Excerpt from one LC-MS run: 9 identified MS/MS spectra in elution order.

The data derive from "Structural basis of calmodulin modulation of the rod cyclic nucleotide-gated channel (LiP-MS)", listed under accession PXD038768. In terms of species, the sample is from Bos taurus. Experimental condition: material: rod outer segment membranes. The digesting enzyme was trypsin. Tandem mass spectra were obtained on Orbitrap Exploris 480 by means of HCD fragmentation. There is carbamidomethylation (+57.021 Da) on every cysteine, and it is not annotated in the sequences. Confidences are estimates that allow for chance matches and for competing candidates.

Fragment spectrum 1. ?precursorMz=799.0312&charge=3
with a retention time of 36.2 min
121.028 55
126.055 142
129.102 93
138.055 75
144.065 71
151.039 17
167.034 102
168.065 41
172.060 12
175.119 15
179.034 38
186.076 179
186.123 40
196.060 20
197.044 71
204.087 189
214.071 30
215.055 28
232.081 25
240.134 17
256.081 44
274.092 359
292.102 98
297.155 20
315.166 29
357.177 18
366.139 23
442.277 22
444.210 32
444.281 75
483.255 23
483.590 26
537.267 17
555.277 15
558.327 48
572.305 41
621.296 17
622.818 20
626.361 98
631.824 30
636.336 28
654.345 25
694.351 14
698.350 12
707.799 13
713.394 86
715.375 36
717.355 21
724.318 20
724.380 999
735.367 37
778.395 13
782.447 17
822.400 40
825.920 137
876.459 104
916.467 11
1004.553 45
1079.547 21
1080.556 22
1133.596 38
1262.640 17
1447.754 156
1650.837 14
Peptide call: GKEEKYSPSPLGR and O-linked sugar of composition HexNAc1Hex1NeuAc2 (+947.323 Da), position not fixed by the fragments
Posterior probability: 90%
Neutral mass: 2394.072 Da
Peak annotations: 175.119: y_1, 442.277: y_4, 626.361: y_6, 713.394: y_7, 876.459: y_8, 1004.553: y_9, 1133.596: y_10, 1262.640: y_11, 631.824: y_11^2, 186.123: b_2, 315.166: b_3, 444.210: b_4, 572.305: b_5, 735.367: b_6, 822.400: b_7, 622.818: y_11-H2O^2, 297.155: b_3-H2O, 555.277: b_5-NH3, 717.355: b_6-H2O, 138.055: oxonium HexNAc fragment, 144.065: oxonium HexNAc fragment, 168.065: oxonium HexNAc-2H2O, 186.076: oxonium HexNAc-H2O, 204.087: oxonium HexNAc, 274.092: oxonium NeuAc-H2O, 292.102: oxonium NeuAc, 366.139: oxonium HexHexNAc, 483.255: Y0^3, 724.380: Y0^2, 825.920: Y1^2, 1447.754: Y0, 1650.837: Y1, 483.590: Y0^3+i

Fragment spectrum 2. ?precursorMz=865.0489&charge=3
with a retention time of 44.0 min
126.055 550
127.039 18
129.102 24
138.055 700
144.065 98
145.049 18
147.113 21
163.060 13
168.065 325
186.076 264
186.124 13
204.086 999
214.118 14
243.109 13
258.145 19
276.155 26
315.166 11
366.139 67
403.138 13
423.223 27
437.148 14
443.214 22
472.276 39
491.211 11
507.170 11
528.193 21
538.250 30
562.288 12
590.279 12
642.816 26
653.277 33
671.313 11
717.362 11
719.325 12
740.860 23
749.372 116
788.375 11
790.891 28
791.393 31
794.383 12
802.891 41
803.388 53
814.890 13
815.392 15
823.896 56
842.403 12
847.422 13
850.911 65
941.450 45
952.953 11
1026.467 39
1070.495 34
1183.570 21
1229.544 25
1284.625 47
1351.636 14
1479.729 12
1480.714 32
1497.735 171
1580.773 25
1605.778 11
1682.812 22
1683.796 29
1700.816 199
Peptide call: N[Glycan:HexNAc3Hex3]VTLEHSNMPVEK
Posterior probability: 90%
Molecular formula: C105H173N21O52S
Organism: Bos taurus
Neutral mass: 2592.125 Da
Peak annotations: 147.113: y_1, 276.155: y_2, 472.276: y_4, 717.362: y_6, 941.450: y_8, 1070.495: y_9, 1183.570: y_10, 1284.625: y_11, 642.816: y_11^2, 214.118: b_2, 315.166: b_3, 1026.467: b_9, 1351.636: b_12, 129.102: y_1-H2O, 258.145: y_2-H2O, 186.124: a_2, 138.055: oxonium HexNAc fragment, 144.065: oxonium HexNAc fragment, 168.065: oxonium HexNAc-2H2O, 186.076: oxonium HexNAc-H2O, 204.086: oxonium HexNAc, 366.139: oxonium HexHexNAc, 528.193: oxonium Hex2HexNAc, 749.372: Y0^2, 850.911: Y1^2, 1497.735: Y0, 1700.816: Y1

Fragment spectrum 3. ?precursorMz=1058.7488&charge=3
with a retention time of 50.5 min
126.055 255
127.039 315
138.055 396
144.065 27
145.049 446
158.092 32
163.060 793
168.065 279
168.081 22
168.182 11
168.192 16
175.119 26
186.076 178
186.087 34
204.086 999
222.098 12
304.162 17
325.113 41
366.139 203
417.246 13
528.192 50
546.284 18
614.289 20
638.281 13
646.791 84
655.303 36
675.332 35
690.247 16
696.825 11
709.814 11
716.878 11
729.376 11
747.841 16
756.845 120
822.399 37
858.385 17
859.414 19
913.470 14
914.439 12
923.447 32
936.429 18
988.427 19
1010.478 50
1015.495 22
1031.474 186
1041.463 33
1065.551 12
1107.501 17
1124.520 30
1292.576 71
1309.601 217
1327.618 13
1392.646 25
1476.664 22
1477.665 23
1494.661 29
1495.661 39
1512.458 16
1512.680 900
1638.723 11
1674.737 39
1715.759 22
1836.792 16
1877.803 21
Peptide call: NAN[Glycan:HexNAc2Hex9]STFEELER
Posterior probability: 90%
Molecular formula: C124H200N18O77
Organism: Bos taurus
Neutral mass: 3173.225 Da
Peak annotations: 175.119: y_1, 304.162: y_2, 417.246: y_3, 546.284: y_4, 675.332: y_5, 822.399: y_6, 923.447: y_7, 1010.478: y_8, 1124.520: y_9, 186.087: b_2, 1107.501: y_9-NH3, 988.427: b_9-H2O, 158.092: a_2, 138.055: oxonium HexNAc fragment, 144.065: oxonium HexNAc fragment, 168.065: oxonium HexNAc-2H2O, 186.076: oxonium HexNAc-H2O, 204.086: oxonium HexNAc, 366.139: oxonium HexHexNAc, 528.192: oxonium Hex2HexNAc, 655.303: Y0^2, 756.845: Y1^2, 858.385: Y2^2, 1309.601: Y0, 1512.680: Y1, 1715.759: Y2, 1877.803: Y3

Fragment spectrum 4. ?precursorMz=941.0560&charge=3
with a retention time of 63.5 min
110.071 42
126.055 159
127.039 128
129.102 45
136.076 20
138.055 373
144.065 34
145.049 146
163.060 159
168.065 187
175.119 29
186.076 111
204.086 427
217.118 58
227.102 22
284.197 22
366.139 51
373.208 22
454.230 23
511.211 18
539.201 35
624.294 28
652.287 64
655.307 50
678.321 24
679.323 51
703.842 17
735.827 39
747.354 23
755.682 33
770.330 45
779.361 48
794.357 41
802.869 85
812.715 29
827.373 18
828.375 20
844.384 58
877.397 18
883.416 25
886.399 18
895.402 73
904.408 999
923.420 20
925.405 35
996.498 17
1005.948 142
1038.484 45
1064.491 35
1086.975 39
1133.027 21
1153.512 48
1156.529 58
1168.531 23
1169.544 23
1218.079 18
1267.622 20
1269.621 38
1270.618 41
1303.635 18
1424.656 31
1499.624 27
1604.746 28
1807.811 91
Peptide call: GPCSHLCLIDYN[Glycan:HexNAc2Hex5]R
Posterior probability: 90%
Molecular formula: C113H181N23O56S2
Organism: Bos taurus
Neutral mass: 2820.146 Da
Peak annotations: 175.119: y_1, 539.201: b_5, 652.287: b_6, 925.405: b_8, 1038.484: b_9, 1153.512: b_10, 511.211: a_5, 624.294: a_6, 138.055: oxonium HexNAc fragment, 144.065: oxonium HexNAc fragment, 168.065: oxonium HexNAc-2H2O, 186.076: oxonium HexNAc-H2O, 204.086: oxonium HexNAc, 366.139: oxonium HexHexNAc, 802.869: Y0^2, 904.408: Y1^2, 1005.948: Y2^2, 1086.975: Y3^2, 1807.811: Y1, 110.071: immonium H, 136.076: immonium Y

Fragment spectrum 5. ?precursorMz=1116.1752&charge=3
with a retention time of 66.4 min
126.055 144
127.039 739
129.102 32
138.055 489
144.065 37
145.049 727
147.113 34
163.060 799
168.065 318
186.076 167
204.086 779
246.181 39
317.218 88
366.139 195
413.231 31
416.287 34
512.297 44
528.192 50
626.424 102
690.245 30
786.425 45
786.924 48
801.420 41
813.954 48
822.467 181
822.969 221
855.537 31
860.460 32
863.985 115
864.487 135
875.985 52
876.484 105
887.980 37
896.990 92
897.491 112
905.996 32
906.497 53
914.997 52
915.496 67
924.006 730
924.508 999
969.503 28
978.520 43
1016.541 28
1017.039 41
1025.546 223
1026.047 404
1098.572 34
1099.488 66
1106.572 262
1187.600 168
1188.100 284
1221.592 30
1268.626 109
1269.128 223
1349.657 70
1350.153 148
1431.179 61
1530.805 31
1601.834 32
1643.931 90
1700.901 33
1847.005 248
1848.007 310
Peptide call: KFHVN[Glycan:HexNAc2Hex8]YTQPLVAVK
Posterior probability: 90%
Molecular formula: C142H228N22O69
Organism: Bos taurus
Neutral mass: 3345.504 Da
Peak annotations: 147.113: y_1, 246.181: y_2, 317.218: y_3, 416.287: y_4, 626.424: y_6, 855.537: y_8, 413.231: b_3, 512.297: b_4, 129.102: y_1-H2O, 138.055: oxonium HexNAc fragment, 144.065: oxonium HexNAc fragment, 168.065: oxonium HexNAc-2H2O, 186.076: oxonium HexNAc-H2O, 204.086: oxonium HexNAc, 366.139: oxonium HexHexNAc, 528.192: oxonium Hex2HexNAc, 822.467: Y0^2, 924.006: Y1^2, 1025.546: Y2^2, 1106.572: Y3^2, 1187.600: Y4^2, 1268.626: Y5^2, 1643.931: Y0, 1847.005: Y1, 822.969: Y0^2+i, 924.508: Y1^2+i, 1026.047: Y2^2+i, 1188.100: Y4^2+i, 1269.128: Y5^2+i, 1848.007: Y1+i

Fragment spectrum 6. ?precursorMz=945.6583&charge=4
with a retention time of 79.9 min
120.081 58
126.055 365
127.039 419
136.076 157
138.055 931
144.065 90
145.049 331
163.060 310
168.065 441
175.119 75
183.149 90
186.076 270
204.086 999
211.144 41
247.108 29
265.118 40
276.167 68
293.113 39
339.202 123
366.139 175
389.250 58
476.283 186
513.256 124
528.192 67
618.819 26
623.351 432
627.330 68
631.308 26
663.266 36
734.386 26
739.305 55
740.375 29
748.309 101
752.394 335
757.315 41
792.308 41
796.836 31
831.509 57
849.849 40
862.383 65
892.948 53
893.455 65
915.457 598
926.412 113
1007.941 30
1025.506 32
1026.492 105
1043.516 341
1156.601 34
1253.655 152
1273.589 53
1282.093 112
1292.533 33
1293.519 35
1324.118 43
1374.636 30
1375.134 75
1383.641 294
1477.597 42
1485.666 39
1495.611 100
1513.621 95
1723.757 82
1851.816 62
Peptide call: LDCHHEN[Glycan:HexNAc2Hex5]TTTTPIQYEFSLTR
Posterior probability: 90%
Molecular formula: C156H243N33O73S
Organism: Bos taurus
Neutral mass: 3778.604 Da
Peak annotations: 175.119: y_1, 276.167: y_2, 389.250: y_3, 476.283: y_4, 623.351: y_5, 752.394: y_6, 915.457: y_7, 1043.516: y_8, 1156.601: y_9, 1253.655: y_10, 627.330: y_10^2, 663.266: b_5, 792.308: b_6, 734.386: y_6-H2O, 1025.506: y_8-H2O, 1026.492: y_8-NH3, 513.256: y_8-H2O^2, 618.819: y_10-NH3^2, 1292.533: b_11-H2O, 1293.519: b_11-NH3, 138.055: oxonium HexNAc fragment, 144.065: oxonium HexNAc fragment, 168.065: oxonium HexNAc-2H2O, 186.076: oxonium HexNAc-H2O, 204.086: oxonium HexNAc, 366.139: oxonium HexHexNAc, 528.192: oxonium Hex2HexNAc, 1282.093: Y0^2, 1383.641: Y1^2, 183.149: PI-CO internal, 211.144: PI internal, 265.118: YE-CO internal, 293.113: YE internal, 339.202: PIQ internal, 631.308: PIQYE internal, 120.081: immonium F, 136.076: immonium Y

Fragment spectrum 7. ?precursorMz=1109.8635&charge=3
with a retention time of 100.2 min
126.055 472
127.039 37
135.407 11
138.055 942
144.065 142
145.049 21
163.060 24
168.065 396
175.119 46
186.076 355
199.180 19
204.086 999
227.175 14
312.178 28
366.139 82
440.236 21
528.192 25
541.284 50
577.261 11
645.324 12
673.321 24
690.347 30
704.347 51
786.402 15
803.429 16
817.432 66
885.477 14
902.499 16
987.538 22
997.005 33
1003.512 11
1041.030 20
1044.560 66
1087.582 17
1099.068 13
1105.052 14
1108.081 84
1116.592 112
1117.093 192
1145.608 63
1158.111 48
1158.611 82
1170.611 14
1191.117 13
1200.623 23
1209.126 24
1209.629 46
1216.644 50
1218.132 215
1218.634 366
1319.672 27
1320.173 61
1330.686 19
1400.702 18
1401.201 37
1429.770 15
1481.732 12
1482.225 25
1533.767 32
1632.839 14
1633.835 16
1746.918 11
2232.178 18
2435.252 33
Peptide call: LLEGNYLVN[Glycan:HexNAc3Hex3]ATGGILYTQHR
Posterior probability: 90%
Molecular formula: C142H227N31O60
Organism: Bos taurus
Neutral mass: 3326.569 Da
Peak annotations: 175.119: y_1, 312.178: y_2, 440.236: y_3, 541.284: y_4, 704.347: y_5, 817.432: y_6, 987.538: y_8, 1044.560: y_9, 1145.608: y_10, 1216.644: y_11, 1330.686: y_12, 1003.512: y_18^2, 227.175: b_2, 690.347: b_6, 803.429: b_7, 902.499: b_8, 1087.582: b_10, 673.321: b_6-NH3, 786.402: b_7-NH3, 885.477: b_8-NH3, 1170.611: b_11-H2O, 199.180: a_2, 138.055: oxonium HexNAc fragment, 144.065: oxonium HexNAc fragment, 168.065: oxonium HexNAc-2H2O, 186.076: oxonium HexNAc-H2O, 204.086: oxonium HexNAc, 366.139: oxonium HexHexNAc, 528.192: oxonium Hex2HexNAc, 1116.592: Y0^2, 1218.132: Y1^2, 1319.672: Y2^2, 1400.702: Y3^2, 1481.732: Y4^2, 2232.178: Y0, 2435.252: Y1, 1117.093: Y0^2+i, 1218.634: Y1^2+i, 1320.173: Y2^2+i, 1401.201: Y3^2+i, 1482.225: Y4^2+i

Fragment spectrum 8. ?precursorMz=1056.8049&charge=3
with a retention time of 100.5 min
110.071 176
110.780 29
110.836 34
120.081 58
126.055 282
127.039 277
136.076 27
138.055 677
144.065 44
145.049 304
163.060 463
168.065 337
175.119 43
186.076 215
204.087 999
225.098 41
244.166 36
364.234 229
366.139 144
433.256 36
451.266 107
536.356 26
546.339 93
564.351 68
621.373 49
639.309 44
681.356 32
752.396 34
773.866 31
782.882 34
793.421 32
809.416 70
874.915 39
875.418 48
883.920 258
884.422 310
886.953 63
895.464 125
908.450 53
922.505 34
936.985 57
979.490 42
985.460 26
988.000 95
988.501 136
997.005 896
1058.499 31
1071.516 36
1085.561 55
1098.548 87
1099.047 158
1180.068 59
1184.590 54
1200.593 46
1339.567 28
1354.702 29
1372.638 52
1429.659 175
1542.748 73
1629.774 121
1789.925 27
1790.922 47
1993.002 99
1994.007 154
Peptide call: LLHSLGGDDYLGLFN[Glycan:HexNAc2Hex6]R
Posterior probability: 90%
Molecular formula: C133H210N24O64
Organism: Bos taurus
Neutral mass: 3167.393 Da
Peak annotations: 175.119: y_1, 364.234: b_3, 451.266: b_4, 564.351: b_5, 621.373: b_6, 793.421: b_8, 908.450: b_9, 1071.516: b_10, 1184.590: b_11, 1354.702: b_13, 773.866: y_14-NH3^2, 433.256: b_4-H2O, 546.339: b_5-H2O, 536.356: a_5, 138.055: oxonium HexNAc fragment, 144.065: oxonium HexNAc fragment, 168.065: oxonium HexNAc-2H2O, 186.076: oxonium HexNAc-H2O, 204.087: oxonium HexNAc, 366.139: oxonium HexHexNAc, 895.464: Y0^2, 997.005: Y1^2, 1098.548: Y2^2, 1789.925: Y0, 1993.002: Y1, 225.098: HS internal, 110.071: immonium H, 120.081: immonium F, 136.076: immonium Y, 1099.047: Y2^2+i, 1790.922: Y0+i, 1994.007: Y1+i

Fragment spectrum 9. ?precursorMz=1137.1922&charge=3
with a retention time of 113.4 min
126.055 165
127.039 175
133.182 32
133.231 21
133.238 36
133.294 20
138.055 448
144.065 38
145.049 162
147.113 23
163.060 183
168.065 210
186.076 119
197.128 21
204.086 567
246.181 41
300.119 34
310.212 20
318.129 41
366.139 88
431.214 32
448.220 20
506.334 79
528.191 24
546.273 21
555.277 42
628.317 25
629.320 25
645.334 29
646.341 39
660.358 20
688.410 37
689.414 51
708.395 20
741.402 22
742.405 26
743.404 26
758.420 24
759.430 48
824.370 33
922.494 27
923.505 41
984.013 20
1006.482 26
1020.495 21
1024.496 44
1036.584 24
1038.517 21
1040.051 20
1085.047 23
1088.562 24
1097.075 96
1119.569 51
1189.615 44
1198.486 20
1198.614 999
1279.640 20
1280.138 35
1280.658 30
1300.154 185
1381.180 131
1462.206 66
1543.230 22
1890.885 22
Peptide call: STEILQDLTDRN[Glycan:HexNAc2Hex5]VSDFLVK
Posterior probability: 90%
Molecular formula: C141H233N27O69
Organism: Bos taurus
Neutral mass: 3408.555 Da
Peak annotations: 147.113: y_1, 246.181: y_2, 506.334: y_4, 708.395: y_6, 318.129: b_3, 431.214: b_4, 300.119: b_3-H2O, 628.317: b_11-NH3^2, 138.055: oxonium HexNAc fragment, 144.065: oxonium HexNAc fragment, 168.065: oxonium HexNAc-2H2O, 186.076: oxonium HexNAc-H2O, 204.086: oxonium HexNAc, 366.139: oxonium HexHexNAc, 528.191: oxonium Hex2HexNAc, 1097.075: Y0^2, 1198.614: Y1^2, 1300.154: Y2^2, 1381.180: Y3^2, 1462.206: Y4^2, 1543.230: Y5^2